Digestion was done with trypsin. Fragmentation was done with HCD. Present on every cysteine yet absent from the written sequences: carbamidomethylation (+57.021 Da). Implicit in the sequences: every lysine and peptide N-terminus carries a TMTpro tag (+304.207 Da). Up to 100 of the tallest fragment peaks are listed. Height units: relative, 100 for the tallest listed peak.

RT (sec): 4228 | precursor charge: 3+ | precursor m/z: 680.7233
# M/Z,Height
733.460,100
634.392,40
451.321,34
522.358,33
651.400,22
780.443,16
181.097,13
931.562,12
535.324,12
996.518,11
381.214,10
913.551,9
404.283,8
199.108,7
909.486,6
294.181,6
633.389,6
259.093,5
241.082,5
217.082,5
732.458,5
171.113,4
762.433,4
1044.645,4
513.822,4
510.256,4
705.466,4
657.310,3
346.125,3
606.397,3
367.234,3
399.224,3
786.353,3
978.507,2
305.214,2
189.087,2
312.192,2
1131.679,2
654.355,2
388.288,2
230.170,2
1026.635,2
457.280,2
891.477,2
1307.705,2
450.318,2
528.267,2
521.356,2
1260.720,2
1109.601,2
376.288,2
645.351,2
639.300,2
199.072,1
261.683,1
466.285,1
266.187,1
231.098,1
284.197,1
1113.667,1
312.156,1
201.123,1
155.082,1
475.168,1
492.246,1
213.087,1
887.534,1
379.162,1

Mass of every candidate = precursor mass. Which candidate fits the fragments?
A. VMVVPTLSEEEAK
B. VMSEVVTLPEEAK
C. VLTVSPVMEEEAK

VMVVPTLSEEEAK (A).

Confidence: confident
Fragment assignments: b4 at 733.460; b3 at 634.392; y1 at 451.321; y2 at 522.358; y3 at 651.400; y4 at 780.443; internal PT-H2O at 181.097; b6 at 931.562; b2 at 535.324; y6 at 996.518; b6-H2O at 913.551; b1 at 404.283; internal PT at 199.108; y5 at 909.486; internal PTL-H2O at 294.181; y3-H2O at 633.389; internal EE at 259.093; internal EE-H2O at 241.082; internal SE at 217.082; internal PT-CO at 171.113; y4-H2O at 762.433; b7 at 1044.645; a4 at 705.466; internal PTLSEE at 657.310; internal SEE at 346.125; a3 at 606.397; internal PTLS at 399.224; y6-H2O at 978.507; whole tag at 305.214; internal SE-CO at 189.087; internal PTL at 312.192; b8 at 1131.679; y9 2+ at 654.355; b7-H2O at 1026.635; y5-H2O at 891.477; y9 at 1307.705; internal PTLSE at 528.267; b9 at 1260.720; y7 at 1109.601; a1 at 376.288; y9-H2O 2+ at 645.351; internal SE-H2O at 199.072; y2 2+ at 261.683; internal EE-CO at 231.098; b8-H2O at 1113.667; internal LS at 201.123; internal SEEE at 475.168